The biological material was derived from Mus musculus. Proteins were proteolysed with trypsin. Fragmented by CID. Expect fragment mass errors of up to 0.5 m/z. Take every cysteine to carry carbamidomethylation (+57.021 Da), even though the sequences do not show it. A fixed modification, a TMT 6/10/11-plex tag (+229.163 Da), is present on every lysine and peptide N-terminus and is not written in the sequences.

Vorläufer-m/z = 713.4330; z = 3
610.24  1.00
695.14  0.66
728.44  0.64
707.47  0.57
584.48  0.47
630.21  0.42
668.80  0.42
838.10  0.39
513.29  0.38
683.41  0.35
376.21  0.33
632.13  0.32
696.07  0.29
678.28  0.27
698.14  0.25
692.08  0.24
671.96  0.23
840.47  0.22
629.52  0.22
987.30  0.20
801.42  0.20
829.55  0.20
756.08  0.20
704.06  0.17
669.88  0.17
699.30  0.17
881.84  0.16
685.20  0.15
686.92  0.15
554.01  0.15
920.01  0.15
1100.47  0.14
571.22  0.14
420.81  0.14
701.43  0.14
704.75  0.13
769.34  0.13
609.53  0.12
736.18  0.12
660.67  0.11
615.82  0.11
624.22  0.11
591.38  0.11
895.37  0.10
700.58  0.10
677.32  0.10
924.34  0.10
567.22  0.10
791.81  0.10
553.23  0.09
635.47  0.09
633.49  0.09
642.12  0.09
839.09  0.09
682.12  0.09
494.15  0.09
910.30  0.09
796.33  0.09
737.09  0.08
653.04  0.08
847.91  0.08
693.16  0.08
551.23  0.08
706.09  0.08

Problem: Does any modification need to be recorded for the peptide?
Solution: Nope.

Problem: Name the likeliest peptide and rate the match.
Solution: QLGLQAFLQNLVAHK, secure

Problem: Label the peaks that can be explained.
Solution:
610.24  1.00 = ?
695.14  0.66 = ?
728.44  0.64 = b11++
707.47  0.57 = precursor-H2O+++
584.48  0.47 = y3
630.21  0.42 = ?
668.80  0.42 = ?
838.10  0.39 = ?
513.29  0.38 = y2
683.41  0.35 = y4
376.21  0.33 = y1
632.13  0.32 = ?
696.07  0.29 = ?
678.28  0.27 = ?
698.14  0.25 = ?
692.08  0.24 = ?
671.96  0.23 = b10++
840.47  0.22 = b6
629.52  0.22 = ?
987.30  0.20 = ?
801.42  0.20 = ?
829.55  0.20 = ?
756.08  0.20 = ?
704.06  0.17 = ?
669.88  0.17 = ?
699.30  0.17 = ?
881.84  0.16 = ?
685.20  0.15 = ?
686.92  0.15 = ?
554.01  0.15 = ?
920.01  0.15 = ?
1100.47  0.14 = ?
571.22  0.14 = ?
420.81  0.14 = ?
701.43  0.14 = ?
704.75  0.13 = ?
769.34  0.13 = b5
609.53  0.12 = ?
736.18  0.12 = ?
660.67  0.11 = ?
615.82  0.11 = ?
624.22  0.11 = ?
591.38  0.11 = ?
895.37  0.10 = ?
700.58  0.10 = ?
677.32  0.10 = ?
924.34  0.10 = ?
567.22  0.10 = ?
791.81  0.10 = ?
553.23  0.09 = ?
635.47  0.09 = ?
633.49  0.09 = ?
642.12  0.09 = ?
839.09  0.09 = ?
682.12  0.09 = ?
494.15  0.09 = ?
910.30  0.09 = ?
796.33  0.09 = ?
737.09  0.08 = ?
653.04  0.08 = ?
847.91  0.08 = ?
693.16  0.08 = ?
551.23  0.08 = ?
706.09  0.08 = ?

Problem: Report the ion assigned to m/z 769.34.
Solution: m/z 769.34 represents b5, namely the first 5 residues (QLGLQ), charge 1+.

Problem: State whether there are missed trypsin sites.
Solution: Zero missed sites.